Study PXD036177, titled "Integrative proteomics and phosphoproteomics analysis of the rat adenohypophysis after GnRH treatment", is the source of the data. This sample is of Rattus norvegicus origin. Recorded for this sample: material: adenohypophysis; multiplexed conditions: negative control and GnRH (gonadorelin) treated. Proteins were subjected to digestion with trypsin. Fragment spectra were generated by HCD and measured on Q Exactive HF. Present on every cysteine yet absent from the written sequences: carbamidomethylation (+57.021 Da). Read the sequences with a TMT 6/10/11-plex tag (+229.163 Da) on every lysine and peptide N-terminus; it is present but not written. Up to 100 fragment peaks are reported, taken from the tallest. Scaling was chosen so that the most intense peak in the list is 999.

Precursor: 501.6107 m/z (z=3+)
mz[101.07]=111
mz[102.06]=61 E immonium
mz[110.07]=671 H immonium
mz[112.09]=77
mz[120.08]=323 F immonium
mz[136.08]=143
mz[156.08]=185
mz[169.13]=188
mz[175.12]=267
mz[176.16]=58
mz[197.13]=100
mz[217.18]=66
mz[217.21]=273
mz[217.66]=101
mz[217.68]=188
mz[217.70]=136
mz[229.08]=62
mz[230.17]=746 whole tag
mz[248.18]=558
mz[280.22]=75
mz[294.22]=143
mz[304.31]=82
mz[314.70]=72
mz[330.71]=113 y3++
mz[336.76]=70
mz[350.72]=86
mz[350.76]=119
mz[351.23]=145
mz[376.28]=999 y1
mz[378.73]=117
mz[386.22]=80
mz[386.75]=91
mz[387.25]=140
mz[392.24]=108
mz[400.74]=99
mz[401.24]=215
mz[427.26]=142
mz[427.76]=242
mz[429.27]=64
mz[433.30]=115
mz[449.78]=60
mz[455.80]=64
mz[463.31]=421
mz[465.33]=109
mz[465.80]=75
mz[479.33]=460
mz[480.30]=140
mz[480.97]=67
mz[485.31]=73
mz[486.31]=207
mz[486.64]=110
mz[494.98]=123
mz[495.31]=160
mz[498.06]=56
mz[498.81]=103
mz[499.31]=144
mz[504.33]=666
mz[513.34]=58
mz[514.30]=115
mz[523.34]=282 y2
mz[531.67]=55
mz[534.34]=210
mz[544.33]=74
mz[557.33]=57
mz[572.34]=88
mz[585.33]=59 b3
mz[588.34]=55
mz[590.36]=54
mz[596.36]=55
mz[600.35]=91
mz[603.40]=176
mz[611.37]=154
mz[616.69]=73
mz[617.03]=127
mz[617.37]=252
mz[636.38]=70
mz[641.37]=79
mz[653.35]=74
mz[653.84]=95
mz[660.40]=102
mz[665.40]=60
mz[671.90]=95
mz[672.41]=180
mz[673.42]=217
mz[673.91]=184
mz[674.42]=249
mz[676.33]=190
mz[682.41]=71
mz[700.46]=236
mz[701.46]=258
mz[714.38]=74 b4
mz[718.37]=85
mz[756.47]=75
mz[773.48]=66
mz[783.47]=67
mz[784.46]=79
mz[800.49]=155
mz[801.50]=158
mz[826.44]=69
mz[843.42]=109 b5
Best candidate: FHAEEHFK, probability 98%
Modified residues: only the fixed ones
Molecular formula: C65[13C]8H105N15[15N]2O17
Error: +1.3 ppm
Cleavages seen: 5 of 7
Measured neutral mass: 1501.810 Da
Order not fixed by the main ion series: F1-A3